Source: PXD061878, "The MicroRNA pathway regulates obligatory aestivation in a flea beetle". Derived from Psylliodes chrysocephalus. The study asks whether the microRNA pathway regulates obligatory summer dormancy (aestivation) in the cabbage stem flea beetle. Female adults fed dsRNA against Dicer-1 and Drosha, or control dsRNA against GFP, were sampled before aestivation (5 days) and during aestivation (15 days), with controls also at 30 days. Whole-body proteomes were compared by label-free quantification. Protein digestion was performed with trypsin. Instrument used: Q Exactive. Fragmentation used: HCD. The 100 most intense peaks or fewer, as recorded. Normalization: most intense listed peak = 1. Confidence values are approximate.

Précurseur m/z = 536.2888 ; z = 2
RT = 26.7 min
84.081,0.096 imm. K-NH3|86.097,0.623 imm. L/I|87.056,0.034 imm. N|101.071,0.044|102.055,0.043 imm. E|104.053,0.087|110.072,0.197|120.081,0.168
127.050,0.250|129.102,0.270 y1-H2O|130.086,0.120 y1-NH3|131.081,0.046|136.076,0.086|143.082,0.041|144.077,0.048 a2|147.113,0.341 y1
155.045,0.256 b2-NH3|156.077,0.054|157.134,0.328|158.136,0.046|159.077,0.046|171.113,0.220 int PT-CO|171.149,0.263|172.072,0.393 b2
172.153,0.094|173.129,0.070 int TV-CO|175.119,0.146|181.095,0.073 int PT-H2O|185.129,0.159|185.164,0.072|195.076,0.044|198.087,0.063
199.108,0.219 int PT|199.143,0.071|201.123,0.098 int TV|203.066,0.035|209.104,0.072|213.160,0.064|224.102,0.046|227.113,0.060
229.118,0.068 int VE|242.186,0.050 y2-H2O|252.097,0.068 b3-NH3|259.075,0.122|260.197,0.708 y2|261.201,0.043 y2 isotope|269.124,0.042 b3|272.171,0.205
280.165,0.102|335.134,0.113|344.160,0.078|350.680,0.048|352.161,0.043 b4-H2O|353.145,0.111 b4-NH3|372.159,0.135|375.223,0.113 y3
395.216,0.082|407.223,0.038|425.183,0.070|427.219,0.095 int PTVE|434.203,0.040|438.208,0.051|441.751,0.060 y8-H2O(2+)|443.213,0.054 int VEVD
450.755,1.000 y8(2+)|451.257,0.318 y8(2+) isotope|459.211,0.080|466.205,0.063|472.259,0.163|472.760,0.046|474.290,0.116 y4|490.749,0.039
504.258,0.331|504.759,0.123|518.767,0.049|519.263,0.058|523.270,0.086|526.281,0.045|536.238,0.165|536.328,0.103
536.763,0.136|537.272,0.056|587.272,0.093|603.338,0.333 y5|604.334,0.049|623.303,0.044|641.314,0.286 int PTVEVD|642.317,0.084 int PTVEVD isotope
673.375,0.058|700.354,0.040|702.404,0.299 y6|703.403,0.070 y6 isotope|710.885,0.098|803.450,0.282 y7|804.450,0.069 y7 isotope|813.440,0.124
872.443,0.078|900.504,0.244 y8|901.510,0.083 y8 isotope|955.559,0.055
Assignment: GNPTVEVDIK (0.99)
Formula: C46H78N12O17 | Intensity explained: 56% | Bond coverage: 8 of 9 | Source protein: Enolase (PSYICH_LOCUS1962, A0A9P0CL10) | Location: 27-36 | Protein's organism: Psylliodes chrysocephalus | Observed mass: 1070.563 Da | Order taken from the database: G1-N2